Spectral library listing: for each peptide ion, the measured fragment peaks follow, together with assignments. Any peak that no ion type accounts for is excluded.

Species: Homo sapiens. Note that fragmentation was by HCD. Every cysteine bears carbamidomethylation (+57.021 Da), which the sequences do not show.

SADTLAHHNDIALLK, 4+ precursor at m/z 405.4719
<peaks>
131.083=100 = a2
147.115=49 = y1
444.324=49 = y4
260.200=47 = y2
159.078=44 = b2
129.104=37 = y1-H2O
130.088=33 = y1-NH3
189.089=25 = int DT-CO
110.073=24 = H immonium
923.541=21 = y8
373.285=21 = y3
531.739=21 = b10²⁺
367.142=19 = int HND
185.131=17 = int LA
217.085=17 = int DT
504.201=15 = int HHND
199.183=15 = int LL-CO
187.147=14 = y3²⁺
209.106=14 = int AH
274.106=12 = b3
141.068=11 = b2-H2O
157.135=11 = int LA-CO
557.408=10 = y5
375.156=10 = b4
530.810=10 = y9²⁺
786.480=10 = y7
187.073=8 = int AD
242.190=8 = y2-H2O
462.274=7 = y8²⁺
199.074=7 = int DT-H2O
623.365=7 = y11²⁺+i
322.192=6 = int LAH
622.867=6 = y11²⁺
288.123=6 = int ADT
566.320=6 = y10²⁺
275.130=6 = int HH
298.217=6 = int IAL
227.177=5 = int LL
357.145=5 = b4-H2O
673.385=5 = y12²⁺
215.142=5 = int TL
270.112=4 = int ADT-H2O
401.207=4 = int ADTL
252.112=4 = int HN
181.111=4 = int AH-CO
346.166=3 = int AHH
672.435=3 = y6
</peaks>
Chance of being right: 99%

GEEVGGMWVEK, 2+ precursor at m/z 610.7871
<peaks>
806.390=100 = y7
316.115=47 = b3
187.072=44 = b2
905.457=26 = y8
159.077=19 = a2
147.113=14 = y1
1034.500=14 = y9
749.369=10 = y6
561.302=10 = y4
129.103=10 = y1-H2O
415.183=9 = b4
201.124=9 = int EV-CO
602.282=8 = prec-H2O²⁺+i
601.779=7 = prec-H2O²⁺
276.157=7 = y2
375.226=7 = y3
229.119=6 = int EV
130.087=5 = y1-NH3
258.146=4 = y2-H2O
288.120=4 = a3
403.697=4 = y7²⁺
169.062=4 = b2-H2O
159.091=3 = W immonium
692.342=2 = y5
432.173=2 = int GGMW
</peaks>
Chance of being right: 99%